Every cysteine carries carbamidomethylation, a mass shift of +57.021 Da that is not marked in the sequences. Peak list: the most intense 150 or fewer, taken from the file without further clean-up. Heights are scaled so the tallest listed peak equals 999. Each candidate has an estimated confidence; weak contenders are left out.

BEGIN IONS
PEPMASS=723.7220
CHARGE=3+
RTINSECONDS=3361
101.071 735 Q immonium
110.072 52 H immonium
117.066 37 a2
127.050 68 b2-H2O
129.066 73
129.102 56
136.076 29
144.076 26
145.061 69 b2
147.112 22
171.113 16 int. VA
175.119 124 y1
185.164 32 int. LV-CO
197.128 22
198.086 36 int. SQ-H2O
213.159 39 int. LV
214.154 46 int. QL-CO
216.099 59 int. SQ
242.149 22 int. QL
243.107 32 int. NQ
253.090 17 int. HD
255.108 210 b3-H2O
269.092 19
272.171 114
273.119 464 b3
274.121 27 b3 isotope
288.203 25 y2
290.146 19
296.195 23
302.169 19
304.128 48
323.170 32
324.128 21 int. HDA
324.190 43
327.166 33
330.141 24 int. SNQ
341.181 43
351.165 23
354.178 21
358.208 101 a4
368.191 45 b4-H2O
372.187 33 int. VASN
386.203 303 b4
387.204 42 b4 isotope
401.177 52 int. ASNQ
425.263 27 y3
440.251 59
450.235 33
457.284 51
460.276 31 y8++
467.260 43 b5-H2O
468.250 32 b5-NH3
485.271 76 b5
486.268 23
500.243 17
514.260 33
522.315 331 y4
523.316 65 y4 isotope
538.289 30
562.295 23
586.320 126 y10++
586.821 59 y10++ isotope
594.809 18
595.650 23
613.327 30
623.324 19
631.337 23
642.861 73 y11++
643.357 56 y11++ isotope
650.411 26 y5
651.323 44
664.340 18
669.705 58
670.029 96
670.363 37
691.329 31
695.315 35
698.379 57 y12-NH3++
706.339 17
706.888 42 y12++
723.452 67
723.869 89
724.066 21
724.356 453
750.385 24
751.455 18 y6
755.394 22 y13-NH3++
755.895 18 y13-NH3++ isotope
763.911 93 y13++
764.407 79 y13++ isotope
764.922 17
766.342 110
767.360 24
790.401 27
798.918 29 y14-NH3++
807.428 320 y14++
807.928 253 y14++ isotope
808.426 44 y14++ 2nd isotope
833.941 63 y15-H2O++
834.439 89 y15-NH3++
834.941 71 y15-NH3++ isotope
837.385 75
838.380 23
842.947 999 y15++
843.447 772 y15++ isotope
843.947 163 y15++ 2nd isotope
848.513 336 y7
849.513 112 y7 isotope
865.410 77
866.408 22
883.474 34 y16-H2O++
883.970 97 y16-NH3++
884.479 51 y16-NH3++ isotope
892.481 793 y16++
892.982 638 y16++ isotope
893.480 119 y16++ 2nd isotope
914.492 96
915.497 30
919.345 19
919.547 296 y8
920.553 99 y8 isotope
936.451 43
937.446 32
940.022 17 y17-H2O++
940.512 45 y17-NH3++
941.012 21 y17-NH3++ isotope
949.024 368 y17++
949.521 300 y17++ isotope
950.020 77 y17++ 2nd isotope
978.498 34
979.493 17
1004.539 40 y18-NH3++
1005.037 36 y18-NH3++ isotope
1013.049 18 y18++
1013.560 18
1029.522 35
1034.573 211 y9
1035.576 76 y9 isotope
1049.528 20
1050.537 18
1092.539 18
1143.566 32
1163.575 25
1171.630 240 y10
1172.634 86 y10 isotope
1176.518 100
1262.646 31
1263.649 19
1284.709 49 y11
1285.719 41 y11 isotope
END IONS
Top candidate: GSQLVASNQLHDAPTKPHIR
Probability: 99%
Alternatives: none close
Chemical formula: C93H153N31O29; Calculated mass: 2168.1450 Da; Precursor error: -0.4 ppm; Cleavages seen: 18 of 19; Protein: Sialoadhesin (Siglec1, Q62230); Species: Mus musculus; Neutral mass: 2168.144 Da; Stretches of unproven order: G1-S2

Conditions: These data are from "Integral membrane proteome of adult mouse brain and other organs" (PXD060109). The sample was obtained from Mus musculus. The sample: genotype: wild type; material: spleen; extract: integral membrane fraction (carbonate-extracted); time: adult. Protease: trypsin.